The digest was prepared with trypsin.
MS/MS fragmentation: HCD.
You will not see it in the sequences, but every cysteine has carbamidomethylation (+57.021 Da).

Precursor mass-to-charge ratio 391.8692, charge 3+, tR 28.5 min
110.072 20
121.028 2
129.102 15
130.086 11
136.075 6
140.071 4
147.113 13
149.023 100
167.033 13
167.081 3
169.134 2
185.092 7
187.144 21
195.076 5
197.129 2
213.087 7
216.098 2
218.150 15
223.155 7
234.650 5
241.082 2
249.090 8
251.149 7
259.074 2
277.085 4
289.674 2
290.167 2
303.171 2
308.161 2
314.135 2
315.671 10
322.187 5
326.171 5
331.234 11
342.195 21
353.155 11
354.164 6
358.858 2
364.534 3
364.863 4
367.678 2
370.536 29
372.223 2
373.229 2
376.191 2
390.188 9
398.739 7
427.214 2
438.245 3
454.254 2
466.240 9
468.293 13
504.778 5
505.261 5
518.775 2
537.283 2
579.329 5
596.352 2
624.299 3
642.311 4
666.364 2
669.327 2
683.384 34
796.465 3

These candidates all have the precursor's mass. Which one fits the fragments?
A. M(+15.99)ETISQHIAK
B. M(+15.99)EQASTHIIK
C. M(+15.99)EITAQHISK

Answer: A

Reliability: very high, 99%
Fragment assignments: [(147.113, "y1+"), (218.150, "y2+"), (331.234, "y3+"), (468.293, "y4+"), (234.650, "y4++"), (596.352, "y5+"), (683.384, "y6+"), (342.195, "y6++"), (796.465, "y7+"), (398.739, "y7++"), (277.085, "b2+"), (129.102, "y1-H2O+"), (130.086, "y1-NH3+"), (579.329, "y5-NH3+"), (290.167, "y5-NH3++"), (504.778, "y9-H2O++"), (213.087, "b2-CH4SO+"), (259.074, "b2-H2O+"), (314.135, "b3-CH4SO+"), (642.311, "b6-CH4SO+"), (249.090, "a2+"), (370.536, "p-CH4SO+++"), (322.187, "int. HIA"), (353.155, "int. SQH"), (466.240, "int. ISQH"), (110.072, "Imm-H")]